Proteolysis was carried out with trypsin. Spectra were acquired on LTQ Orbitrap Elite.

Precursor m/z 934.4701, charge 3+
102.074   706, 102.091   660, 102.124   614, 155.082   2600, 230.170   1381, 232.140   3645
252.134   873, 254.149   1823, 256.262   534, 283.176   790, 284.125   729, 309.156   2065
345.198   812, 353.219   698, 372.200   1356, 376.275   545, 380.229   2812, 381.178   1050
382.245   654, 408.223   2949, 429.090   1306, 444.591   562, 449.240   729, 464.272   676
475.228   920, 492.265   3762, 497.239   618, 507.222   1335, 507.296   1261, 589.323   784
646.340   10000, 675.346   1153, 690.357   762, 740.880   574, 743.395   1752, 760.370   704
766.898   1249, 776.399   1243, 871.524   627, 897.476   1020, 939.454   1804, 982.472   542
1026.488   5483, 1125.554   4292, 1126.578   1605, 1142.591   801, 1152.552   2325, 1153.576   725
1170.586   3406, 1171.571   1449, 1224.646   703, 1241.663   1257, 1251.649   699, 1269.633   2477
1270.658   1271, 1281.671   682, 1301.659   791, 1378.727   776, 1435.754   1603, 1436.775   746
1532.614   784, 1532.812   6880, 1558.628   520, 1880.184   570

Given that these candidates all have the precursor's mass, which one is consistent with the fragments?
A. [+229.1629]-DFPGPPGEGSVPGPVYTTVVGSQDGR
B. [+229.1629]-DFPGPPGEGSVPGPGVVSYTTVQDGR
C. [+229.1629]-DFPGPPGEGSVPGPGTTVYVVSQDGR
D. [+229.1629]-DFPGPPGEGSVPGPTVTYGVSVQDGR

[+229.1629]-DFPGPPGEGSVPGPGVVSYTTVQDGR, option B.

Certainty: near certain, 99%
Peak identities: 155.08 (int PG); 230.17 (cleaved tag); 232.14 (y2); 252.13 (int PGP); 254.15 (int VPG); 284.13 (int PGE); 309.16 (int GPPG); 345.20 (b1); 353.22 (int PGVV); 381.18 (int PPGE); 408.22 (int PGPGV); 449.24 (int VVSY); 464.27 (a2); 475.23 (y4); 492.27 (b2); 507.30 (int PGPGVV); 589.32 (b3); 646.34 (b4); 675.35 (y6); 743.40 (b5); 766.90 (y15²⁺); 776.40 (y7); 897.48 (b7); 939.45 (y8); 1026.49 (y9); 1125.55 (y10); 1152.55 (b10-H2O); 1170.59 (b10); 1224.65 (y11); 1269.63 (b11)